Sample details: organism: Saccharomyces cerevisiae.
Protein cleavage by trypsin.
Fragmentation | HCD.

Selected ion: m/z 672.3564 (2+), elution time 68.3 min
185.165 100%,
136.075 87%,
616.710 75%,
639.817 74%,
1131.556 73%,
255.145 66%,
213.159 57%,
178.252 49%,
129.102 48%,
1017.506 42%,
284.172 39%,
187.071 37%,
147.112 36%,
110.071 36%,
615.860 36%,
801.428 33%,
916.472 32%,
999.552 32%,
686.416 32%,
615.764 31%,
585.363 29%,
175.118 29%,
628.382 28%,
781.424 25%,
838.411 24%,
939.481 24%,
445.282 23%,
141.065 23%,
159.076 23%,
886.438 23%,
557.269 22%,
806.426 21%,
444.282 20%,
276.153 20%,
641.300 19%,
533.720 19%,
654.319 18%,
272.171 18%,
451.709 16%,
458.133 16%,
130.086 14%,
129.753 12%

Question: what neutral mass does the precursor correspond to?
By the relation M = (m/z − 1.00728) × 2, M is 1342.698 Da.

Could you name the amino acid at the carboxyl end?
K = lysine.

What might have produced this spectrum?
VLNTDDTPVIEK
Est. probability: 99%

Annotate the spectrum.
* 147.112 = y1
* 276.153 = y2
* 585.363 = y5
* 686.416 = y6
* 801.428 = y7
* 916.472 = y8
* 1017.506 = y9
* 1131.556 = y10
* 213.159 = b2
* 129.102 = y1-H2O
* 130.086 = y1-NH3
* 557.269 = y10-H2O^2
* 185.165 = a2

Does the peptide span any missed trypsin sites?
It has none.

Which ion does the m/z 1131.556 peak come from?
m/z 1131.556 is due to y10, that is, the last 10 residues (NTDDTPVIEK), charge 1+.